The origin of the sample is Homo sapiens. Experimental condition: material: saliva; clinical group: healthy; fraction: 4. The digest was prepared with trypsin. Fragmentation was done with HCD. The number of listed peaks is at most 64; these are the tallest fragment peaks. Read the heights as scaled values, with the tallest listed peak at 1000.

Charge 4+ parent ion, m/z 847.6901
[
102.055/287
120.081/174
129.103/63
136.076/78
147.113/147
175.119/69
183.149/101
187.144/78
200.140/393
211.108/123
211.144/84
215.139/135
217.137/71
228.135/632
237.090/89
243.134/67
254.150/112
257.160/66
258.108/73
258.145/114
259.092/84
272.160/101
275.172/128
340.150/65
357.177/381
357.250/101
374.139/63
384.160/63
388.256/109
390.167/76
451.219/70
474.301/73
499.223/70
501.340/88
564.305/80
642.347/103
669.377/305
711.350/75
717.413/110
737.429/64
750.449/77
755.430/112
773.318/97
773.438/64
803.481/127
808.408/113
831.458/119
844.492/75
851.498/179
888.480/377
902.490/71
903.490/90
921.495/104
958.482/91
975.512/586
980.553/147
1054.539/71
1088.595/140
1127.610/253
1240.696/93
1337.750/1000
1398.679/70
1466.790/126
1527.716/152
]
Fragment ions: y1 +K 147.113 | y2 +Q 275.172 | y3 +I 388.256 | y4 +L 501.340 | y6 +SE 717.413 | y7 +N 831.458 | y8 +G 888.480 | y9 +S 975.512 | y10 +L 1088.595 | b2 +LT 215.139 | b3 +G 272.160 | b8 773.438 | y1-H2O 129.103 | y2-H2O 257.160 | y2-NH3 258.145 | y9-NH3 958.482 | b3-H2O 254.150 | b7-H2O 642.347 | b8-H2O 755.430 | a2 187.144 | PEM(ox) internal 374.139 | EM(ox)I internal 390.167 | immonium E 102.055 | immonium F 120.081
Proposed sequence: LTGLTSSIPEM(ox)ILGHLFSQEELSGNSELIQK (prob. 0.90)
Mods: oxidation on M11 | Calculated mass: 3386.7279 Da | Error: +1.0 ppm | Backbone bonds with an ion: 12 of 30 | Measured neutral mass: 3386.731 Da | Order not fixed by the main ion series: L1-T2, L4-I8, P9-E21, S26-E27